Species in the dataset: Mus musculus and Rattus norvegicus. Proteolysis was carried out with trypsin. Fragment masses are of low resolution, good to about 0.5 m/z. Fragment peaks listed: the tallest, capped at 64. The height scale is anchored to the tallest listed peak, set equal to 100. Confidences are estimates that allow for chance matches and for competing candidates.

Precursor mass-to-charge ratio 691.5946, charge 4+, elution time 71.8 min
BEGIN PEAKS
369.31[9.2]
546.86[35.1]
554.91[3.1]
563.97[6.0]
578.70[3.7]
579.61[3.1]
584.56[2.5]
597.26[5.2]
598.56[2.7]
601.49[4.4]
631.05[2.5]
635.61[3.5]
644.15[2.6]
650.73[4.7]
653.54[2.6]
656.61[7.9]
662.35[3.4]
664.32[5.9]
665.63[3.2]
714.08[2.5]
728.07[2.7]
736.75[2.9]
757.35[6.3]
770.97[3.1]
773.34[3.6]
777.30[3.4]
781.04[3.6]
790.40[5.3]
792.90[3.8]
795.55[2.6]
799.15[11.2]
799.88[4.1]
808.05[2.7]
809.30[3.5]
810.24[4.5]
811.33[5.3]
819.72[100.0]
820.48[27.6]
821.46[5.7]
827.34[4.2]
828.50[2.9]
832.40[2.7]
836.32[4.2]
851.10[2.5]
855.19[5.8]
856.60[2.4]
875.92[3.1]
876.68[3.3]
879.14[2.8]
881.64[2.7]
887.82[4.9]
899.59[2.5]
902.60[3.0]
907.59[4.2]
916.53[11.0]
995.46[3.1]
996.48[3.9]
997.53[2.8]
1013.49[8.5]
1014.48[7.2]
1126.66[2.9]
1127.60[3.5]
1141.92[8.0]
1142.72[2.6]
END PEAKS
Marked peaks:
y3 +PPR 369.31
y5 +DI 597.26
y6 +C(+57.02) 757.35
y14++ 819.72
y14+++ 546.86
b7 827.34
b8 +W 1013.49
a7 or b20+++ 799.15
b7 isotope 828.50
Peptide candidates:
* NSSYFVEWIPNNVK(+57.02)TAVC(+57.02)DIPPR (prob. 0.65)